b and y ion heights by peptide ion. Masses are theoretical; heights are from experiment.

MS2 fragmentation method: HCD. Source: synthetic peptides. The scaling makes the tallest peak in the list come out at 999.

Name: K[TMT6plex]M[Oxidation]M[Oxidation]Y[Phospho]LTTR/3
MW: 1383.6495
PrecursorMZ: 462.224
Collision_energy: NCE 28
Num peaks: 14
175.119 220 y1
253.154 120 b2^2
276.167 210 y2
326.672 440 b3^2
377.214 839 y3
440.685 999 y6^2
448.186 440 b4^2
490.298 949 y4
505.301 849 b2
514.203 260 y7^2
652.336 100 b3
733.328 739 y5
880.363 410 y6
895.366 30 b4

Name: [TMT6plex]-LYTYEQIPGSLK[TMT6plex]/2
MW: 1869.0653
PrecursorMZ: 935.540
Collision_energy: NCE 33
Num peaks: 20
343.254 240 b1
376.276 190 y1
489.360 50 y2
506.318 160 b2
576.392 40 y3
607.365 140 b3
633.413 40 y4
730.466 999 y5
770.429 80 b4
843.550 100 y6
899.471 170 b5
971.609 80 y7
1027.530 360 b6
1100.651 50 y8
1140.614 310 b7
1263.715 50 y9
1364.762 40 y10
1381.720 10 b10
1494.804 10 b11
1527.826 40 y11

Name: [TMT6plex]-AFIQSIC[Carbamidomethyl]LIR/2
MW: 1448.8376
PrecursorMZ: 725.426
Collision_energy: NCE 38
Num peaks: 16
175.119 999 y1
288.203 60 y2
301.207 669 b1
401.287 60 y3
448.276 619 b2
561.360 340 b3
674.402 70 y5
689.418 370 b4
761.434 190 y6
776.450 390 b5
889.492 470 y7
1002.576 220 y8
1049.565 220 b7
1149.645 310 y9
1162.649 130 b8
1275.733 70 b9

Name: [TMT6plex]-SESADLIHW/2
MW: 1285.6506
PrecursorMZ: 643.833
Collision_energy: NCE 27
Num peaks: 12
205.097 10 y1
342.156 410 y2
446.245 10 b2
455.240 30 y3
533.277 10 b3
541.788 410 b8^2
568.324 30 y4
604.314 20 b4
719.341 240 b5
832.425 450 b6
945.509 999 b7
1082.568 20 b8

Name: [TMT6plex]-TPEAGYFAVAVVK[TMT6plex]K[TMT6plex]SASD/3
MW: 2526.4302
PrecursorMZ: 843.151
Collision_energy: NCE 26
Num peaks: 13
331.218 999 b1
557.313 90 b3
646.403 140 y8^2
681.922 130 y9^2
736.404 120 y5
840.508 100 y12^2
848.435 90 b6
896.524 260 b13^2
950.551 60 y14^2
986.069 110 y15^2
1093.662 100 y6
1099.117 899 y17^2
1192.730 70 y7

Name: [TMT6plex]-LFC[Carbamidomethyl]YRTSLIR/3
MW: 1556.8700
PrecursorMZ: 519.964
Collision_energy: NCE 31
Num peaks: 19
175.119 899 y1
288.203 80 y2
343.254 150 b1
373.238 20 y6^2
401.287 70 y3
454.769 60 y7^2
485.263 190 b5^2
488.319 210 y4
490.323 220 b2
534.785 20 y8^2
535.786 40 b6^2
579.302 210 b7^2
589.367 480 y5
608.319 200 y9^2
635.844 999 b8^2
650.353 320 b3
692.386 899 b9^2
813.417 60 b4
1270.682 40 b8

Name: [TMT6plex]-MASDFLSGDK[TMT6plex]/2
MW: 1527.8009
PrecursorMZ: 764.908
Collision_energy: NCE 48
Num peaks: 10
361.211 859 b1
376.276 699 y1
432.248 340 b2
519.280 140 b3
548.324 100 y3
634.307 999 b4
748.440 40 y5
781.375 150 b5
894.459 30 b6
895.509 40 y6

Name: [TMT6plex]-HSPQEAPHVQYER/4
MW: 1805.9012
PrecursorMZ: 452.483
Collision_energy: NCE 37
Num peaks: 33
175.119 490 y1
184.118 320 b1^2
227.634 170 b2^2
276.161 80 b3^2
304.162 90 y2
340.190 290 b4^2
367.229 989 b1
371.859 30 b8^3
404.711 400 b5^2
404.882 10 b9^3
416.209 509 y6^2
440.230 390 b6^2
451.890 60 y11^3
454.261 799 b2
464.735 509 y7^2
467.225 400 y3
488.756 50 b7^2
500.254 80 y8^2
551.314 30 b3
557.286 40 b8^2
564.775 50 y9^2
595.283 999 y4
628.805 20 y10^2
677.331 40 y11^2
679.372 60 b4
694.352 969 y5
808.415 60 b5
831.411 320 y6
879.452 150 b6
928.464 509 y7
999.501 140 y8
1128.543 70 y9
1256.602 10 y10

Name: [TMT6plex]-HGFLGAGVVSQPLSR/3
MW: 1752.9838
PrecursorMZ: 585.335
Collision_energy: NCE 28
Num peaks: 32
175.119 40 y1
236.648 30 y4^2
262.151 30 y2
286.163 60 b3^2
342.705 90 b4^2
367.229 20 b1
371.216 410 b5^2
375.235 10 y3
393.727 40 y7^2
406.734 240 b6^2
424.251 30 b2
435.245 999 b7^2
443.261 10 y8^2
472.288 410 y4
484.779 260 b8^2
534.314 60 b9^2
571.319 180 b3
577.830 40 b10^2
600.346 130 y5
641.859 10 b11^2
684.403 80 b4
687.378 599 y6
741.424 80 b5
786.447 519 y7
812.462 80 b6
869.483 260 b7
885.515 50 y8
942.537 110 y9
968.552 130 b8
1013.574 20 y10
1067.620 20 b9
1070.595 40 y11

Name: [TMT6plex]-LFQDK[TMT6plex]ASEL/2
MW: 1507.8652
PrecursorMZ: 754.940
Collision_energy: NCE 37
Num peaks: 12
343.254 999 b1
490.323 370 b2
545.837 310 b5^2
581.355 280 b6^2
618.381 200 b3
624.871 270 b7^2
689.393 430 b8^2
733.408 809 b4
776.472 599 y5
891.498 150 y6
1019.557 140 y7
1166.625 280 y8

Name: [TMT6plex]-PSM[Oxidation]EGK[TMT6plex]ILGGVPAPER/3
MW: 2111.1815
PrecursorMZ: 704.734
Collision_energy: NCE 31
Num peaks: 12
175.119 999 y1
552.810 200 b6^2
569.304 599 y5
609.352 400 b7^2
665.894 400 b8^2
711.935 599 y12^2
722.915 200 b10^2
772.450 799 b11^2
782.416 400 y8
856.495 400 b13^2
895.500 400 y9
969.542 599 b15^2

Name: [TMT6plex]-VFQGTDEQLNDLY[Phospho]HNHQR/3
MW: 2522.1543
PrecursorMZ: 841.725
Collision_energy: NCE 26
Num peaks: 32
175.119 639 y1
303.178 629 y2
329.239 549 b1
346.173 390 y5^2
440.236 589 y3
467.688 430 y6^2
476.307 240 b2
524.230 839 y7^2
554.279 519 y4
581.743 280 y8^2
604.366 410 b3
638.765 679 y9^2
661.387 160 b4
691.338 659 y5
695.307 420 y10^2
762.435 390 b5
823.857 280 y12^2
877.462 999 b6
934.368 619 y6
960.405 160 y15^2
1006.504 430 b7
1042.470 190 b15^2
1047.452 150 y7
1097.969 150 y17^2
1110.999 100 b16^2
1134.563 679 b8
1162.479 240 y8
1175.029 150 b17^2
1247.647 260 b9
1276.522 380 y9
1389.606 110 y10
1476.717 310 b11